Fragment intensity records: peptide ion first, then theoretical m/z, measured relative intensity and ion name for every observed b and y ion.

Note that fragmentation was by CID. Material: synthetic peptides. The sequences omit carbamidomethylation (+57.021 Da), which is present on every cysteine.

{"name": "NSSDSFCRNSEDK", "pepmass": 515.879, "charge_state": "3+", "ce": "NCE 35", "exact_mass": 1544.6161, "msms": [[147.113, 5, "y1"], [196.095, 2, "y3++"], [202.082, 133, "b2"], [239.611, 5, "y4++"], [262.140, 97, "y2"], [289.114, 28, "b3"], [374.683, 28, "y6++"], [391.182, 9, "y3"], [404.141, 19, "b4"], [454.698, 80, "y7++"], [477.690, 54, "b8++"], [478.214, 90, "y4"], [491.173, 41, "b5"], [528.232, 99, "y8++"], [571.748, 269, "y9++"], [578.228, 5, "b10++"], [592.257, 14, "y5"], [629.262, 491, "y10++"], [638.242, 13, "b6"], [642.749, 37, "b11++"], [672.778, 1000, "y11++"], [700.263, 21, "b12++"], [716.294, 411, "y12++"], [748.358, 1, "y6"], [908.389, 1, "y7"]]}

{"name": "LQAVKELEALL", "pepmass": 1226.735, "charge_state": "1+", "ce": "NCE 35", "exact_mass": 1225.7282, "msms": [[412.255, 17, "b4"], [540.350, 14, "b5"], [558.350, 6, "y5"], [669.393, 46, "b6"], [782.477, 83, "b7"], [815.487, 27, "y7"], [911.520, 164, "b8"], [914.556, 19, "y8"], [982.557, 273, "b9"], [985.593, 25, "y9"], [1095.641, 1000, "b10"], [1113.651, 16, "y10"]]}

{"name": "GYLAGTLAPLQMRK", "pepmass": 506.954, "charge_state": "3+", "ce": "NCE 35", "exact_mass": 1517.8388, "msms": [[147.113, 5, "y1"], [152.111, 1, "y2++"], [221.092, 170, "b2"], [303.214, 8, "y2"], [334.176, 223, "b3"], [338.202, 2, "y5++"], [386.729, 16, "y6++"], [405.213, 181, "b4"], [422.247, 63, "y7++"], [434.254, 197, "y3"], [462.235, 33, "b5"], [478.789, 93, "y8++"], [529.313, 75, "y9++"], [557.824, 511, "y10++"], [562.313, 5, "y4"], [563.282, 12, "b6"], [593.342, 926, "y11++"], [649.884, 1000, "y12++"], [675.397, 30, "y5"], [676.366, 14, "b7"], [686.874, 20, "b13++"], [731.416, 26, "y13++"], [747.404, 1, "b8"], [772.450, 7, "y6"], [843.487, 1, "y7"], [844.456, 8, "b9"], [1185.677, 1, "y11"]]}

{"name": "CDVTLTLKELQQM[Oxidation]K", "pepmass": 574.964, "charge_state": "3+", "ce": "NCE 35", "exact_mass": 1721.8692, "msms": [[276.065, 187, "b2"], [294.148, 15, "y2"], [332.178, 12, "y5++"], [375.133, 192, "b3"], [396.700, 32, "y6++"], [422.207, 19, "y3"], [460.747, 74, "y7++"], [466.250, 16, "b8++"], [476.181, 32, "b4"], [517.289, 95, "y8++"], [530.771, 52, "b9++"], [550.265, 74, "y4"], [567.813, 230, "y9++"], [587.313, 1, "b10++"], [589.265, 15, "b5"], [624.355, 336, "y10++"], [651.342, 27, "b11++"], [663.349, 44, "y5"], [674.879, 1000, "y11++"], [690.313, 18, "b6"], [715.371, 56, "b12++"], [724.413, 967, "y12++"], [781.927, 272, "y13++"], [792.392, 84, "y6"], [803.397, 24, "b7"], [920.487, 21, "y7"], [931.492, 15, "b8"], [1033.571, 4, "y8"], [1060.534, 12, "b9"], [1134.619, 2, "y9"], [1173.618, 3, "b10"], [1301.677, 2, "b11"], [1348.750, 1, "y11"]]}

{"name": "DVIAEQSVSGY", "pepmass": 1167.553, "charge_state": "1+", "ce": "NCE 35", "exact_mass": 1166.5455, "msms": [[326.135, 1, "y3"], [328.187, 1, "b3"], [399.224, 55, "b4"], [425.203, 15, "y4"], [512.235, 59, "y5"], [528.266, 136, "b5"], [640.294, 197, "y6"], [656.325, 217, "b6"], [743.357, 373, "b7"], [769.336, 129, "y7"], [840.373, 241, "y8"], [842.425, 1000, "b8"], [929.457, 710, "b9"], [953.457, 159, "y9"], [986.479, 425, "b10"], [1052.526, 5, "y10"]]}

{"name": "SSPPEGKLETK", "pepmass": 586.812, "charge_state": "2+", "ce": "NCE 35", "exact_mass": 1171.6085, "msms": [[175.071, 2, "b2"], [248.160, 44, "y2"], [272.124, 2, "b3"], [338.205, 1, "y6++"], [342.172, 1, "b7++"], [369.177, 1, "b4"], [377.203, 2, "y3"], [402.727, 1, "y7++"], [451.253, 8, "y8++"], [463.235, 1, "b9++"], [498.219, 3, "b5"], [499.779, 1000, "y9++"], [513.759, 1, "b10++"], [543.295, 21, "y10++"], [555.241, 7, "b6"], [618.382, 1, "y5"], [675.404, 12, "y6"], [683.336, 2, "b7"], [796.420, 3, "b8"], [804.446, 3, "y7"], [901.499, 58, "y8"], [925.463, 54, "b9"], [998.552, 25, "y9"], [1026.510, 6, "b10"]]}

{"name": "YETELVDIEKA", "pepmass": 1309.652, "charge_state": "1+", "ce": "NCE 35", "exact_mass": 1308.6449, "msms": [[394.161, 75, "b3"], [460.277, 270, "y4"], [523.203, 154, "b4"], [575.304, 793, "y5"], [636.288, 376, "b5"], [674.372, 294, "y6"], [735.356, 508, "b6"], [787.456, 583, "y7"], [850.383, 1000, "b7"], [916.499, 274, "y8"], [963.467, 899, "b8"], [1017.546, 801, "y9"], [1092.510, 655, "b9"], [1146.589, 64, "y10"], [1220.604, 239, "b10"]]}

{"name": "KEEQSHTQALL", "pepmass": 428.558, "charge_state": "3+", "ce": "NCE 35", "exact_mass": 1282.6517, "msms": [[132.102, 39, "y1"], [194.097, 1, "b3++"], [245.186, 25, "y2"], [258.127, 5, "b4++"], [258.145, 5, "b2"], [301.643, 4, "b5++"], [316.223, 4, "y3"], [370.172, 9, "b6++"], [385.214, 83, "y7++"], [387.187, 4, "b3"], [420.696, 17, "b7++"], [444.282, 1, "y4"], [484.725, 6, "b8++"], [515.246, 6, "b4"], [520.244, 160, "b9++"], [545.329, 9, "y5"], [576.786, 1000, "b10++"], [602.278, 6, "b5"], [682.388, 2, "y6"], [739.337, 1, "b6"], [769.420, 1, "y7"], [840.385, 1, "b7"], [968.443, 1, "b8"], [1026.521, 1, "y9"]]}

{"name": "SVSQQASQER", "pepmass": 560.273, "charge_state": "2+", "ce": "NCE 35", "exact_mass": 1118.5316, "msms": [[175.119, 185, "y1"], [187.108, 179, "b2"], [274.140, 30, "b3"], [295.648, 4, "y5++"], [304.162, 335, "y2"], [402.198, 105, "b4"], [423.707, 84, "y7++"], [432.220, 304, "y3"], [467.223, 1000, "y8++"], [519.252, 528, "y4"], [530.257, 254, "b5"], [590.289, 415, "y5"], [601.294, 206, "b6"], [688.326, 77, "b7"], [718.348, 413, "y6"], [816.385, 131, "b8"], [846.406, 68, "y7"], [933.438, 330, "y8"], [945.427, 173, "b9"]]}

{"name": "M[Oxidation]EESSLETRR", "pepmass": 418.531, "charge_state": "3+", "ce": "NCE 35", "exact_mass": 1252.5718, "msms": [[166.114, 3, "y2++"], [175.119, 38, "y1"], [216.638, 180, "y3++"], [277.085, 101, "b2"], [281.159, 66, "y4++"], [331.220, 1, "y2"], [337.701, 179, "y5++"], [381.217, 82, "y6++"], [424.733, 298, "y7++"], [432.268, 12, "y3"], [489.254, 1000, "y8++"], [493.160, 12, "b4"], [540.237, 24, "b9++"], [553.775, 358, "y9++"], [580.192, 12, "b5"], [693.276, 4, "b6"], [822.319, 9, "b7"], [977.501, 1, "y8"]]}

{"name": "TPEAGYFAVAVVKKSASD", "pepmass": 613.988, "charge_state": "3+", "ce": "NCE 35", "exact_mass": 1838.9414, "msms": [[199.108, 59, "b2"], [221.077, 9, "y2"], [254.124, 1, "y5++"], [292.114, 9, "y3"], [318.172, 12, "y6++"], [328.150, 56, "b3"], [367.706, 26, "y7++"], [379.146, 5, "y4"], [399.187, 65, "b4"], [417.240, 37, "y8++"], [452.759, 85, "y9++"], [456.209, 14, "b5"], [502.293, 111, "y10++"], [507.241, 70, "y5"], [537.811, 166, "y11++"], [619.272, 8, "b6"], [635.336, 94, "y6"], [667.361, 5, "b13++"], [692.877, 151, "y13++"], [721.388, 868, "y14++"], [731.409, 16, "b14++"], [734.404, 144, "y7"], [756.906, 783, "y15++"], [766.341, 24, "b7"], [774.925, 11, "b15++"], [810.443, 31, "b16++"], [821.428, 1000, "y16++"], [833.473, 102, "y8"], [837.378, 76, "b8"], [853.959, 10, "b17++"], [869.954, 148, "y17++"], [904.510, 79, "y9"], [936.446, 32, "b9"], [1003.578, 20, "y10"], [1007.483, 36, "b10"], [1074.615, 7, "y11"], [1106.552, 13, "b11"], [1205.620, 4, "b12"], [1221.684, 4, "y12"], [1333.715, 1, "b13"]]}

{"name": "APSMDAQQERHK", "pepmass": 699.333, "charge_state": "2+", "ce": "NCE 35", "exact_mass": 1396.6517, "msms": [[256.129, 36, "b3"], [284.172, 80, "y2"], [387.170, 44, "b4"], [413.220, 32, "y6++"], [440.273, 397, "y3"], [448.738, 89, "y7++"], [502.197, 560, "b5"], [506.252, 52, "y8++"], [557.751, 105, "b10++"], [569.315, 287, "y4"], [571.772, 244, "y9++"], [573.234, 43, "b6"], [615.288, 523, "y10++"], [626.280, 871, "b11++"], [663.815, 596, "y11++"], [701.292, 9, "b7"], [825.433, 183, "y6"], [829.351, 82, "b8"], [896.470, 1000, "y7"], [958.393, 214, "b9"], [1011.497, 261, "y8"], [1114.495, 443, "b10"], [1142.537, 65, "y9"], [1229.569, 156, "y10"], [1251.553, 224, "b11"]]}

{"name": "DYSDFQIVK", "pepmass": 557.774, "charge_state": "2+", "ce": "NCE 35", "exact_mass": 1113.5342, "msms": [[244.166, 11, "y4++"], [246.181, 53, "y2"], [279.098, 262, "b2"], [317.700, 4, "y5++"], [359.265, 47, "y3"], [366.130, 57, "b3"], [375.213, 6, "y6++"], [418.729, 16, "y7++"], [481.157, 55, "b4"], [487.324, 67, "y4"], [500.261, 45, "y8++"], [628.225, 46, "b5"], [634.392, 102, "y5"], [749.419, 168, "y6"], [756.284, 38, "b6"], [836.451, 1000, "y7"], [869.368, 70, "b7"], [968.436, 164, "b8"], [999.515, 1, "y8"]]}